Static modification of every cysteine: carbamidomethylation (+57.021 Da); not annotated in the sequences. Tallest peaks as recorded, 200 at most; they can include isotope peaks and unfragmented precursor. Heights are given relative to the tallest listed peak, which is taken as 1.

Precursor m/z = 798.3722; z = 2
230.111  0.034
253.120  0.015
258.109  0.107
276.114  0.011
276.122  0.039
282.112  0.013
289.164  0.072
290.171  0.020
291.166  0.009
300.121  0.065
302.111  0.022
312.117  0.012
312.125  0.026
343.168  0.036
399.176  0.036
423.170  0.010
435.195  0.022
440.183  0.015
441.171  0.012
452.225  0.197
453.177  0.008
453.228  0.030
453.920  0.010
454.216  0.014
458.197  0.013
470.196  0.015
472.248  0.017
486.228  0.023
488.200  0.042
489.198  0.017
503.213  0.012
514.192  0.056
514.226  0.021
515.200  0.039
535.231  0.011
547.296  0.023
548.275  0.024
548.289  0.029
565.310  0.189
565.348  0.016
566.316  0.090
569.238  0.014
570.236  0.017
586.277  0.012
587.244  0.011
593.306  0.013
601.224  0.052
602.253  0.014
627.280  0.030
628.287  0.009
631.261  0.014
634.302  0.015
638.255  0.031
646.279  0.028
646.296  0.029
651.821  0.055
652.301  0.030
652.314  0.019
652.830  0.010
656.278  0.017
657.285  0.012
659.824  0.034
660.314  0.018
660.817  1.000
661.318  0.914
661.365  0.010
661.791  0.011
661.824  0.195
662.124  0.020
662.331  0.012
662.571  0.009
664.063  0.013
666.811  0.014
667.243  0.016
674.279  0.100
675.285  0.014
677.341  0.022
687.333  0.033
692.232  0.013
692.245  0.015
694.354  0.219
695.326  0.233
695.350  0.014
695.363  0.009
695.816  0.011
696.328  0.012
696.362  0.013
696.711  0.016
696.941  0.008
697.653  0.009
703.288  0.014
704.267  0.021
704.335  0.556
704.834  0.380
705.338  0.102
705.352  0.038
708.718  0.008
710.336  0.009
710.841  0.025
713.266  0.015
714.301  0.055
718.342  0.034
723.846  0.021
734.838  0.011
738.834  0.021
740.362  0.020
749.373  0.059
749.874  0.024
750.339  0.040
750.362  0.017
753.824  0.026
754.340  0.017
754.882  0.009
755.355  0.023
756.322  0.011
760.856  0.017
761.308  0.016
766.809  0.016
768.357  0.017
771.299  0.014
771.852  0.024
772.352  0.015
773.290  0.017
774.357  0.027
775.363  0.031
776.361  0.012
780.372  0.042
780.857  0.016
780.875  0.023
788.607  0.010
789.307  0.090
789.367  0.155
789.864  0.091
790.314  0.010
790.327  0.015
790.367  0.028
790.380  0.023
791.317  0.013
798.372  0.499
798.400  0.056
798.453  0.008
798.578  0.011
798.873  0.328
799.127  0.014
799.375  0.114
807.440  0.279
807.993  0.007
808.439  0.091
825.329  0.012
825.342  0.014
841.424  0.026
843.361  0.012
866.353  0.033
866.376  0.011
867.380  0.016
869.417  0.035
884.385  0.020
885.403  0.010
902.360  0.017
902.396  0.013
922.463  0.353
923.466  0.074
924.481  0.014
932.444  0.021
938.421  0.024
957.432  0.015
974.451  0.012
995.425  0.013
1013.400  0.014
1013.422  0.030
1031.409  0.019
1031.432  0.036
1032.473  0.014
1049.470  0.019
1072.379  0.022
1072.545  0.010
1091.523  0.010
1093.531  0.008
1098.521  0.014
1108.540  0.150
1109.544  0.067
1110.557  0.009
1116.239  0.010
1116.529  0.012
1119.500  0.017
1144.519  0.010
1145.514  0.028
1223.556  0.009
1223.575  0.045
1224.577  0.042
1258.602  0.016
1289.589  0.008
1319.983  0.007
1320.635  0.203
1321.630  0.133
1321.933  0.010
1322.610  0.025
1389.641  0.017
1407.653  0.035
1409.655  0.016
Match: STSPDWDLELYNR (confidence 0.99)
Chemical formula: C70H102N18O25; Calculated monoisotopic mass: 1594.7264 Da; Cleavages seen: 10 of 12; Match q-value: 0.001; Observed mass: 1594.730 Da
Annotation:
* 258.109 = b3-H2O
* 276.122 = b3
* 282.112 = internal SPD-H2O
* 289.164 = y2
* 300.121 = internal SPD
* 435.195 = y3-NH3
* 452.225 = y3
* 453.228 = y3 iso1
* 470.196 = b5-H2O
* 488.200 = b5
* 514.192 = internal PDWD
* 515.200 = internal PDWD iso1
* 548.289 = y4-NH3
* 565.310 = y4
* 566.316 = y4 iso1
* 627.280 = internal PDWDL
* 628.287 = internal PDWDL iso1
* 651.821 = y10-H2O++
* 652.301 = y10-NH3++
* 656.278 = b6-H2O
* 657.285 = b6-H2O iso1
* 660.817 = y10++
* 661.318 = y10++ iso1
* 661.824 = y10++ iso2
* 662.331 = y10++ iso3
* 674.279 = b6
* 675.285 = b6 iso1
* 694.354 = y5
* 695.326 = y11-H2O++
* 695.363 = y5 iso1
* 695.816 = y11-NH3++
* 704.335 = y11++
* 704.834 = y11++ iso1
* 705.338 = y11++ iso2
* 756.322 = internal PDWDLE
* 761.308 = a7
* 771.299 = b7-H2O
* 789.307 = b7
* 789.367 = parent-H2O++
* 789.864 = parent-H2O++ iso1
* 790.314 = b7 iso1
* 790.367 = parent-H2O++ iso2
* 798.372 = parent++
* 807.440 = y6
* 808.439 = y6 iso1
* 884.385 = b8-H2O
* 902.396 = b8
* 922.463 = y7
* 923.466 = y7 iso1
* 1013.422 = b9-H2O
* 1031.432 = b9
* 1091.523 = y8-NH3
* 1108.540 = y8
* 1109.544 = y8 iso1
* 1110.557 = y8 iso2
* 1116.529 = a10
* 1144.519 = b10
* 1223.575 = y9
* 1224.577 = y9 iso1
* 1289.589 = b11-H2O
* 1320.635 = y10
* 1321.630 = y10 iso1
* 1389.641 = y11-H2O
* 1407.653 = y11

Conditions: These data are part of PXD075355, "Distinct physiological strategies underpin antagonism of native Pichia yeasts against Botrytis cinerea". Organisms in this study: Pichia kudriavzevii and Pichia kluyveri. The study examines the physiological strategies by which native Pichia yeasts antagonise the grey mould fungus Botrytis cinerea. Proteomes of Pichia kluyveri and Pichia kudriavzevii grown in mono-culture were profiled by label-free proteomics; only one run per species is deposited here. Experimental condition: material: cells from culture; treatment: mono-culture. The sample was digested using trypsin. Instrument = timsTOF Pro.